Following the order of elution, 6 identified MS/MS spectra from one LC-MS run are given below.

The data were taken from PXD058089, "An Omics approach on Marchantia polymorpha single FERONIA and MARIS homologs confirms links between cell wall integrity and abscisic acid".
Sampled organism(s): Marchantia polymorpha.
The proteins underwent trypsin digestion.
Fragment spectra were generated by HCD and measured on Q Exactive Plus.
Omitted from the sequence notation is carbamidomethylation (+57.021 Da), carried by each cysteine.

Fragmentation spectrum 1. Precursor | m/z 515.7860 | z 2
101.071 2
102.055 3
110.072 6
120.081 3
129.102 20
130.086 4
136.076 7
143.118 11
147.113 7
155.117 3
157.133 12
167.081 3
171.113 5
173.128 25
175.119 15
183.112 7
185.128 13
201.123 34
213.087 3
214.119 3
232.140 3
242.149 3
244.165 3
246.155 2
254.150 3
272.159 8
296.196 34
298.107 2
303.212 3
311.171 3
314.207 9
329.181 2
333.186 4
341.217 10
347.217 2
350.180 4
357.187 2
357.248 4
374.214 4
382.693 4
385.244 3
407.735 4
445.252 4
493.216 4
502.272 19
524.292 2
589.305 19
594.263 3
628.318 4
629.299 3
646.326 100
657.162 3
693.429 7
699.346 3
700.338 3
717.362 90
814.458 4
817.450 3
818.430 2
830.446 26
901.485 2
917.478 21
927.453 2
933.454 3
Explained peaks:
y7+ 646.33
y8+ 717.36
b3-H2O+ 296.20
b2+ 201.12
y9+ 830.45
a2+ 173.13
y10+ 917.48
y6+ 589.31
y5+ 502.27
y1+ 175.12
int. LA 185.13
int. LA-CO 157.13
b3+ 314.21
int. SLA 272.16
b2-H2O+ 183.11
y7-H2O+ 628.32
y4+ 445.25
y3+ 374.21
a4+ 357.25
y8-H2O++ 350.18
b4+ 385.24
y8-H2O+ 699.35
int. SLA-H2O 254.15
int. LAG 242.15
y8-NH3+ 700.34
y7-NH3+ 629.30
int. SLAG 329.18
y3-NH3+ 357.19
y2+ 246.16
Imm-Q 101.07
Matches: {"LSLAGSGAQAR": "99%"}
Molecular formula: C42H75N15O15; Precursor error: +0.7 ppm; Matched intensity: 76%; Observed mass: 1029.557 Da

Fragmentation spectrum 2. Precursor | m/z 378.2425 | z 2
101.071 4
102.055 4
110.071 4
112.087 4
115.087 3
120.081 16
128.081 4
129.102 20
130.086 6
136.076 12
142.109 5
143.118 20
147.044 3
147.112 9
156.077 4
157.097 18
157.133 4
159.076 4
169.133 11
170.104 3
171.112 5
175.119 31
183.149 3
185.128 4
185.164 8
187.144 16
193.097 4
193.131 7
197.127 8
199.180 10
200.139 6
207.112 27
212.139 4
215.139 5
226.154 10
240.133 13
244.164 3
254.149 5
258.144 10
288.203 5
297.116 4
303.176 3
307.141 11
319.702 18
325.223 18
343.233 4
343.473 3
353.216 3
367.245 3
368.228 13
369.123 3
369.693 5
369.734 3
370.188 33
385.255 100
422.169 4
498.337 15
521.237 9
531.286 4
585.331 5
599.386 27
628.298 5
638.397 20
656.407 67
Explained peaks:
y3+ 385.26
y6+ 656.41
y1+ 175.12
y5+ 599.39
a2+ 129.10
y6-H2O+ 638.40
b2+ 157.10
y6-H2O++ 319.70
int. TI-CO 187.14
y4+ 498.34
b3-H2O+ 240.13
y3-NH3+ 368.23
b3+ 258.14
int. TI-H2O 197.13
y2+ 288.20
int. TI 215.14
Imm-R-NH3 112.09
int. GT 159.08
b4-H2O+ 353.22
y3-H2O+ 367.25
Matches: {"VGTIPLR": "99%"}
Molecular formula: C34H62N10O9; Precursor error: +0.4 ppm; Matched intensity: 55%; Observed mass: 754.470 Da

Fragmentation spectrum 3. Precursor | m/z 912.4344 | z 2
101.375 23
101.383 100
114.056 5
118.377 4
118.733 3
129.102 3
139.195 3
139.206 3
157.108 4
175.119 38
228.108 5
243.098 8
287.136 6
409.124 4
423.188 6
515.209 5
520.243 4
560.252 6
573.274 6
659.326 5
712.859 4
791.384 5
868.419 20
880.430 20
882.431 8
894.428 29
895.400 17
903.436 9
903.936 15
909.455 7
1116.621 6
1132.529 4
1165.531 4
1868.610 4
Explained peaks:
precursor-CH4SO++ 880.43
precursor-NH3++ 903.94
precursor-H2O++ 903.44
b2+ 243.10
y7+ 909.46
y4+ 560.25
y3+ 423.19
y10-CH4SO+ 1116.62
b1+ 114.06
b5+ 515.21
y14++ 791.38
y5+ 659.33
b11+ 1165.53
y1-H2O+ 129.10
Matches: {"(+42.01)-AESQGEATVHIVHM(+15.99)EK": "90%"}
Molecular formula: C76H122N22O28S; Precursor error: +1.3 ppm; Matched intensity: 27%; Observed mass: 1822.854 Da

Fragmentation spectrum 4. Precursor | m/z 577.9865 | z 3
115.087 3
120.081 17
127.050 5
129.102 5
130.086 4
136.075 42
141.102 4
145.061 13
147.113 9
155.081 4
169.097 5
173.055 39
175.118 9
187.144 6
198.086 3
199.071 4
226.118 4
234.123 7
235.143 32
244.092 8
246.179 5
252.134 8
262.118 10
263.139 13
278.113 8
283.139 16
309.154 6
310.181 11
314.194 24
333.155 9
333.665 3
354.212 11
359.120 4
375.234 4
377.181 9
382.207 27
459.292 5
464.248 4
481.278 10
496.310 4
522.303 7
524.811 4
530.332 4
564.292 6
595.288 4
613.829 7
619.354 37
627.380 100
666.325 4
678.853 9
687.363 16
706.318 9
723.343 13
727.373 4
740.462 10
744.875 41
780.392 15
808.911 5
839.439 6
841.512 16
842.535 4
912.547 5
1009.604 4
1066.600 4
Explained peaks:
y6+ 627.38
Imm-Y 136.08
a2+ 235.14
int. PANV 382.21
y6++ 314.19
Imm-F 120.08
y8+ 841.51
int. PAN 283.14
b2+ 263.14
b7+ 723.34
y7+ 740.46
int. PANVV 481.28
int. NF 262.12
b3+ 377.18
int. NFA 333.16
b7-NH3+ 706.32
y1+ 147.11
int. YN 278.11
int. NF-CO 234.12
int. PA 169.10
y1-H2O+ 129.10
y9+ 912.55
y4+ 459.29
y2+ 246.18
y10+ 1009.60
b5+ 595.29
y5+ 530.33
y11-H2O++ 524.81
b6+ 666.33
y1-NH3+ 130.09
int. GP 155.08
int. AGP 226.12
int. PA-CO 141.10
Matches: {"VYNFAAGPATLPANVVK": "99%"}
Molecular formula: C81H126N20O22; Precursor error: +1.2 ppm; Matched intensity: 59%; Observed mass: 1730.938 Da

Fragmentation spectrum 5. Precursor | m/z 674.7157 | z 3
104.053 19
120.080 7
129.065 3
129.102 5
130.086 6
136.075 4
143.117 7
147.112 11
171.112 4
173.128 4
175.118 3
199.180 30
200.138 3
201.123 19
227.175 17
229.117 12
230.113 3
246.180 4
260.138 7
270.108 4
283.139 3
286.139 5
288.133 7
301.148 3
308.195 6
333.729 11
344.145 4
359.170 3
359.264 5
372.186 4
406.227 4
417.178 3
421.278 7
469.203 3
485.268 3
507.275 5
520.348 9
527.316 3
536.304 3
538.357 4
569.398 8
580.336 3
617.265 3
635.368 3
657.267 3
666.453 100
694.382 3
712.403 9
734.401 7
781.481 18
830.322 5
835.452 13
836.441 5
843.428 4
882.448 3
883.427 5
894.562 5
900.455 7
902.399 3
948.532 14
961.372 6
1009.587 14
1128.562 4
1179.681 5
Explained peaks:
y6+ 666.45
a2+ 199.18
int. ID-CO 201.12
Imm-M 104.05
y7+ 781.48
b2+ 227.18
y9+ 1009.59
int. ID 229.12
y1+ 147.11
y6++ 333.73
b8+ 712.40
int. PPILV 520.35
y5+ 569.40
int. PPIL 421.28
b10+ 900.46
int. GI-CO 143.12
y1-NH3+ 130.09
int. PPI 308.20
y8+ 894.56
y1-H2O+ 129.10
y3+ 359.26
int. GID 286.14
b10-NH3+ 883.43
y11+ 1179.68
int. GI 171.11
b12+ 1128.56
b9+ 843.43
y2+ 246.18
int. DID 344.15
b6+ 527.32
int. AGTA 301.15
b8-H2O+ 694.38
int. MGID 417.18
b10-H2O+ 882.45
b7-H2O+ 580.34
int. AGT 230.11
int. AG 129.07
Matches: {"IIAGTAANMGIDIDPPILVK": "99%"}
Molecular formula: C91H156N22O27S; Precursor error: +1.1 ppm; Matched intensity: 75%; Observed mass: 2021.125 Da

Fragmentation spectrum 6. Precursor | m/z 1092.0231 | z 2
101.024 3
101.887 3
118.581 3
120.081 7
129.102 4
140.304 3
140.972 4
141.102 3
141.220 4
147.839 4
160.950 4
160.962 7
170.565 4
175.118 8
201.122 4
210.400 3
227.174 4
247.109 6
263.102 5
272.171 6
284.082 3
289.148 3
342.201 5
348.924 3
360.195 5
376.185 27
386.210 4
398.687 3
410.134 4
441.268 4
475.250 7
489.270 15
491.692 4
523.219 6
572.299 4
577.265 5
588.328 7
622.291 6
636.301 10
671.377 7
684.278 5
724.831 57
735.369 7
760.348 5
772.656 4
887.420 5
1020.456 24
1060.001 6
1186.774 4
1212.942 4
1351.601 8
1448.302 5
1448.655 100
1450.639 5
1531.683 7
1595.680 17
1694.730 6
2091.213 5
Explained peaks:
y13+ 1448.66
y13++ 724.83
b3+ 376.19
y9+ 1020.46
y14+ 1595.68
b4+ 489.27
y1+ 175.12
y12+ 1351.60
Imm-F 120.08
b6+ 735.37
b6-CH4SO+ 671.38
b5+ 588.33
y14-CH4SO+ 1531.68
y15+ 1694.73
y2+ 272.17
int. VM(+15.99) 247.11
b2+ 263.10
y7+ 760.35
int. DLL 342.20
int. LVM(+15.99) 360.20
y3+ 386.21
int. LL 227.17
int. DLLV 441.27
Matches: {"FDLLVM(+15.99)PPSFPYGGMENPR": "99%"}
Molecular formula: C100H147N23O28S2; Precursor error: +4.1 ppm; Matched intensity: 69%; Observed mass: 2182.032 Da